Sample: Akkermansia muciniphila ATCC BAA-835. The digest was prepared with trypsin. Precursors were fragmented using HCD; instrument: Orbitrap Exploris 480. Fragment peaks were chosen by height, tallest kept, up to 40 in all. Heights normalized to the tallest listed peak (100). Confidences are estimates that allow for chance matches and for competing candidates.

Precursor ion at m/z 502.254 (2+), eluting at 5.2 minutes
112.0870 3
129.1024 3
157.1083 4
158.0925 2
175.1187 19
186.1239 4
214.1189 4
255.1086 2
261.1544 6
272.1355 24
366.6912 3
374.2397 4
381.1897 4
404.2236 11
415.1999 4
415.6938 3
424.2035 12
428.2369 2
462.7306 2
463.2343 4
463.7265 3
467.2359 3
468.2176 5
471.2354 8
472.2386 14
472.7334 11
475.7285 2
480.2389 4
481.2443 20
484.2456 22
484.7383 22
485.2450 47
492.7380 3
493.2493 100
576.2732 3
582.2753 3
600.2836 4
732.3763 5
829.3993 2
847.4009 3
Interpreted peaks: 175.1187 y1 +R, 404.2236 y3 +QT, 576.2732 y5 +GD, 732.3763 y6 +R, 366.6912 y6++, 847.4009 y7 +D, 424.2035 y7++, 272.1355 b2 +RD, 428.2369 b3 +R, 600.2836 b5 +GD, 829.3993 b7 +QT, 415.1999 b7++, 157.1083 y1-H2O, 158.0925 y1-NH3, 415.6938 y7-NH3++, 255.1086 b2-NH3, 582.2753 b5-H2O, 493.2493 precursor-H2O++, 112.0870 imm R-NH3
Candidate peptides: {"RDRGDQTR": 0.99}
Mods: none; Molecular formula: C37H66N18O15; Bond coverage: 5 of 7; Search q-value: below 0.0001; Protein: Translation initiation factor IF-3 (infC, B2UMJ5); Residues the ladder does not order: G4-D5, Q6-T7